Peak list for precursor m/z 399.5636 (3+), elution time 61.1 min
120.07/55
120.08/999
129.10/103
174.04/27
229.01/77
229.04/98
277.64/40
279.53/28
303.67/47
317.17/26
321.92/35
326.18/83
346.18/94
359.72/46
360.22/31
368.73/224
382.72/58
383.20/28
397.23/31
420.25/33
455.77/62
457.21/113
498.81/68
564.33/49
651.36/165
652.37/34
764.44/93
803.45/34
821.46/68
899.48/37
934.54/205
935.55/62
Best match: KLQHGSILGFP
ID confidence: fairly high, 90%
Chemical formula: C56H89N15O14
Calculated mass: 1195.6713 Da
Precursor error: -2.0 ppm
Matched intensity: 53%
Bond coverage: 4 of 10
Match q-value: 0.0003
Residues whose order the peaks leave open: K1-G5, L8-G9, F10-P11
What each peak is:
564.33: b5
651.36: b6
326.18: b6++
764.44: b7
382.72: b7++
934.54: b9
317.17: b6-H2O++
120.08: imm(F)

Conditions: The biological material was derived from Homo sapiens. Sample details: material: frontal cortex; clinical group: Alzheimer's disease. Digestion of the proteins employed Lys-N. Fragmentation: HCD; instrument: Orbitrap Eclipse.